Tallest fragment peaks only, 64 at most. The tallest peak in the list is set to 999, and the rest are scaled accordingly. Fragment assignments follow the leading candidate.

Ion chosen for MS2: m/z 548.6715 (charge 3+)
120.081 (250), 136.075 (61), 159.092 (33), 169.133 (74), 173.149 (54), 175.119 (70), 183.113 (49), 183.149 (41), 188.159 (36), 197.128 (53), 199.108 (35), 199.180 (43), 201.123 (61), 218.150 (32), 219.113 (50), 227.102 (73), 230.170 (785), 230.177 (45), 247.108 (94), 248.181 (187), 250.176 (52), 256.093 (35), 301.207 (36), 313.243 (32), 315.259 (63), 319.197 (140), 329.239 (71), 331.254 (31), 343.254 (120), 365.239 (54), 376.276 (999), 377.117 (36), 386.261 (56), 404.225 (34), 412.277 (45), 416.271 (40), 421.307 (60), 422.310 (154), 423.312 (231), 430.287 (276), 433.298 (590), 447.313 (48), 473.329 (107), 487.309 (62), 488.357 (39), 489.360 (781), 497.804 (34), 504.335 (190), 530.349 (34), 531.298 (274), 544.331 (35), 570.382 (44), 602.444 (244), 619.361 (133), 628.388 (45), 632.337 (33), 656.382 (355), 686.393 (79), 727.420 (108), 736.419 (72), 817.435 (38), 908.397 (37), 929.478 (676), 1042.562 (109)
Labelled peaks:
y1	376.276
y2	489.360
y3	602.444
b1	343.254
b2	430.287
b4	656.382
b5	727.420
b7	929.478
b8	1042.562
b2-H2O	412.277
a1	315.259
a4	628.388
int(PE-CO)	199.108
int(PE)	227.102
cleaved tag	230.170
Proposed sequence: (+229.16)-LSPEASDLIIK(+229.16)
Match confidence: firm, 99%
Close rivals: n/a
Molecular formula: C69[13C]8H132N14[15N]2O22
Calculated monoisotopic mass: 1642.9911 Da
Error: +0.9 ppm
Share of listed intensity explained: 53%
Backbone bonds with an ion: 8 of 10
Measured neutral mass: 1642.993 Da

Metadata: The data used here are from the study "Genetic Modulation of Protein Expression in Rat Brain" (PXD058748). Source species: Rattus norvegicus. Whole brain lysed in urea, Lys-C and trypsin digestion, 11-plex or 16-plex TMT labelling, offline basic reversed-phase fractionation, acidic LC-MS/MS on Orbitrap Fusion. The sample: material: whole brain. Digestion of the proteins employed trypsin. Mass spectrometer Orbitrap Fusion, fragmentation HCD.